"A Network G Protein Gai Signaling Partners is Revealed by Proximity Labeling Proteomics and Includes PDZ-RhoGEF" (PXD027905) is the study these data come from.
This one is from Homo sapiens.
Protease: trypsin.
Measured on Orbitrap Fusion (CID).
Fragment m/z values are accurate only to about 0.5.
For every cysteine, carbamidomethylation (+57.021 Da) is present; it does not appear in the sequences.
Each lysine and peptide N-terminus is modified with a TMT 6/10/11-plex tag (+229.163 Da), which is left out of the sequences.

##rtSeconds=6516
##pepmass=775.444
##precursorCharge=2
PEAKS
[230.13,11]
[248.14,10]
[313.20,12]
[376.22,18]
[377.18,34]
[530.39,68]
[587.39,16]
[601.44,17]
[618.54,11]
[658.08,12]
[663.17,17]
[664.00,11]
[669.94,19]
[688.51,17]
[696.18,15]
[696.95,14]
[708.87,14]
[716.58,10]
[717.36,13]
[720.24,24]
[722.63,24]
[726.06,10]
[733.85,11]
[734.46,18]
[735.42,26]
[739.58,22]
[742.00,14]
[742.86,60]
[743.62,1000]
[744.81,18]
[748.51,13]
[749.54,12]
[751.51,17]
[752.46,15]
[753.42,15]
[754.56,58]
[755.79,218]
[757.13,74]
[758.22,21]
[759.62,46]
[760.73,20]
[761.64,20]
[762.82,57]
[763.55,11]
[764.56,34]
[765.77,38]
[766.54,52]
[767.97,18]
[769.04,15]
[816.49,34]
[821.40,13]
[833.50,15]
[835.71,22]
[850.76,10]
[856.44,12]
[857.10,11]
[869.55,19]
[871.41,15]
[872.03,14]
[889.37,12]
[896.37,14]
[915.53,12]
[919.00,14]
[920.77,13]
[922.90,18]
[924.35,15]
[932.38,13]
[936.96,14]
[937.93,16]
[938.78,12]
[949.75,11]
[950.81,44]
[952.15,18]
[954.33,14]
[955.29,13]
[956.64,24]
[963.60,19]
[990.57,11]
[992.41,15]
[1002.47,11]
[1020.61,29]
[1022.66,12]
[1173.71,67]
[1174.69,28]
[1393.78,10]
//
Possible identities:
- M(ox)PLFGASAPGK 0.90
Modifications: oxidation on M1
Molecular formula: C65[13C]8H118N14[15N]2O18S
Share of listed intensity explained: 13%
Bond coverage: 5 of 10
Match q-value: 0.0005
From protein: Protein AHNAK2 (AHNAK2, Q8IVF2)
Position in protein: 682-692
Protein's organism: Homo sapiens
Precursor neutral mass: 1548.873 Da
Residues the ladder does not order: P2-F4, A6-A8, P9-G10
Peak assignments: 377.18 b1; 530.39 y3; 759.62 y6; 760.73 y6 isotope; 766.54 p-H2O++; 816.49 y7; 1020.61 b8; 1173.71 y10; 1174.69 b10